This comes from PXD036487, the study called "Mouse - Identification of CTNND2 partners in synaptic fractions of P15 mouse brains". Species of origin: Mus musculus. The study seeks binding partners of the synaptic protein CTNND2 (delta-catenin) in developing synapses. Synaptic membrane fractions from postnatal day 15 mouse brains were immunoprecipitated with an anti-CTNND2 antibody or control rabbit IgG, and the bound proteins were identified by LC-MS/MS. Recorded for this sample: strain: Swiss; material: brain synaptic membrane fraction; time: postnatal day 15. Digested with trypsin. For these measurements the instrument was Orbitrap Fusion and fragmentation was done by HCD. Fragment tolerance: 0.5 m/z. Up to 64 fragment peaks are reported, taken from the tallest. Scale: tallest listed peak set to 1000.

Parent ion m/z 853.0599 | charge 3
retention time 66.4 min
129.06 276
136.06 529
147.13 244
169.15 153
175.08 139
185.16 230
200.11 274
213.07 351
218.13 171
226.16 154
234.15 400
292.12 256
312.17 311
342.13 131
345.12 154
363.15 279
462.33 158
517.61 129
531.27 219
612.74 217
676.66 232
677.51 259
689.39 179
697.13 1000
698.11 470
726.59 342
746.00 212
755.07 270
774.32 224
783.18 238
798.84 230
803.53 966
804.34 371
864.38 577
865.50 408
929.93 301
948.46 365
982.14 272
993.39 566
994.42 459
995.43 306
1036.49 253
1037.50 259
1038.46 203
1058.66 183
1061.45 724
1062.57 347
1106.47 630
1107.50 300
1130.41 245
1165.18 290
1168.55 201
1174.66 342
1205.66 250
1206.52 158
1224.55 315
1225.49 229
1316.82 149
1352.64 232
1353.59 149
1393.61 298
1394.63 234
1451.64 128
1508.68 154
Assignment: SRESETEELYQVIEGQNDTMAK (90%)
Modified residues: none | Calculated monoisotopic mass: 2556.1650 Da | Error: -2.8 ppm | Bonds covered: 10 of 21 | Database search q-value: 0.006 | Protein match: Myomegalin (Pde4dip, Q80YT7) | Location: 292-313 | Measured neutral mass: 2556.158 Da | Order taken from the database: S1-E8, G15-T19
Annotation: y1+ at 147.13; y2+ at 218.13; y3++ at 175.08; y8+ at 864.38; y9+ at 993.39; y10+ at 1106.47; y11+ at 1205.66; b8+ at 948.46; b9+ at 1061.45; b9++ at 531.27; b10+ at 1224.55; b10++ at 612.74; b11+ at 1352.64; b11++ at 676.66; b12+ at 1451.64; b12++ at 726.59; b13++ at 783.18; y1-H2O+ at 129.06; y2-H2O+ at 200.11; b2-H2O+ at 226.16; a3+ at 345.12; b13-NH3++ or b13-H2O++ at 774.32; Imm-Y at 136.06; y8+ 13C at 865.50; y9+ 13C at 994.42; b9+ 13C at 1062.57; y10+ 13C at 1107.50; b10+ 13C at 1225.49; b11+ 13C at 1353.59